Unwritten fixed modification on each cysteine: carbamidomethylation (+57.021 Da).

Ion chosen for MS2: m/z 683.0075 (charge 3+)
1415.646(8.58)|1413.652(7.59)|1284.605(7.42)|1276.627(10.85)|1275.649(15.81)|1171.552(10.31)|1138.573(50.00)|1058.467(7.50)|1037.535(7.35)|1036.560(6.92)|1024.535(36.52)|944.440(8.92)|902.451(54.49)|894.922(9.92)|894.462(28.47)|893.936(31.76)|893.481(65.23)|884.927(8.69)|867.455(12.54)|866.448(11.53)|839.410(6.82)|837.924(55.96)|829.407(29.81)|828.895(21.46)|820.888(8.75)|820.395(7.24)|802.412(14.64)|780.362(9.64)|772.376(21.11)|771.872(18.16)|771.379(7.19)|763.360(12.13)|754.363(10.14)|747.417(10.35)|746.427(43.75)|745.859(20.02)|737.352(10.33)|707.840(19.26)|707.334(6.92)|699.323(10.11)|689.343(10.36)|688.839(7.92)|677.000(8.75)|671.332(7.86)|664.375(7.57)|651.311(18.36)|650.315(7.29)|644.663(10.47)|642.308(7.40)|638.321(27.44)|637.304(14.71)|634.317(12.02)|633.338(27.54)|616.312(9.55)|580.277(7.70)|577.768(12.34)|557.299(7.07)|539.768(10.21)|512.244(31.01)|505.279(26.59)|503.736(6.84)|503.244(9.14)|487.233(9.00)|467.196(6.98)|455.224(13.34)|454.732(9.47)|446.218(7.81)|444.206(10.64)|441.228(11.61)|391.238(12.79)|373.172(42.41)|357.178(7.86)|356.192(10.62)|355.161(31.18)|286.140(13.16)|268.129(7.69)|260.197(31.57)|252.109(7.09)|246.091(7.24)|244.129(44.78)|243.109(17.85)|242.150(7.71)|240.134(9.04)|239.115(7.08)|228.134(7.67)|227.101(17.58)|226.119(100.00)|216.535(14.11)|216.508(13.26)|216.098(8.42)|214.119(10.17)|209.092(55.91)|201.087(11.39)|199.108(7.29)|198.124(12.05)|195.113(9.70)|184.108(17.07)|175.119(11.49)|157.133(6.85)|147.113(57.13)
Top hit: DKEALNTHNMFLQNMIK (99%)
Chemical formula: C88H143N25O27S2 | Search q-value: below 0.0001 | Source protein: Chromosome segregation protein SMC/ coiled-coil protein (QR46_4594, A0A132NMY2) | Position in protein: 803-819 | Taxon: Giardia duodenalis
Peak labels:
147.113: y1+ +K
260.197: y2+ +I
391.238: y3+ +M
505.279: y4+ +N
633.338: y5+ +Q
746.427: y6+ +L
893.481: y7+ +F
1024.535: y8+ +M
1138.573: y9+ +N
1275.649: y10+ +H
638.321: y10++
688.839: y11++ +T
745.859: y12++ +N
802.412: y13++ +L
837.924: y14++ +A
902.451: y15++ +E
644.663: y16+++ +K
244.129: b2+ +DK
373.172: b3+ +E
444.206: b4+ +A
557.299: b5+ +L
671.332: b6+ +N
772.376: b7+ +T
455.224: b8++ +H
512.244: b9++ +N
577.768: b10++ +M
651.311: b11++ +F
707.840: b12++ +L
771.872: b13++ +Q
828.895: b14++ +N
616.312: y5-NH3+
737.352: y12-NH3++
829.407: y14-NH3++
893.936: y15-NH3++
226.119: b2-H2O+
227.101: b2-NH3+
355.161: b3-H2O+
754.363: b7-H2O+
446.218: b8-H2O++
503.244: b9-H2O++
503.736: b9-NH3++
642.308: b11-H2O++
699.323: b12-NH3++
763.360: b13-NH3++
820.395: b14-NH3++
677.000: precursor-H2O+++
201.087: internal EA
216.098: internal NT
228.134: internal LN
239.115: internal TH
242.150: internal LQ
243.109: internal QN
246.091: internal NM
252.109: internal HN
356.192: internal LQN
467.196: internal NTHN
487.233: internal LQNM
689.343: y11++ isotope

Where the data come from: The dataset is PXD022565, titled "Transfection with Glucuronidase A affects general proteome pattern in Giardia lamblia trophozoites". The origin of the sample is Giardia duodenalis assemblage B. The digestion used trypsin. The fragmentation method was HCD, and the measurements were made on Q Exactive HF.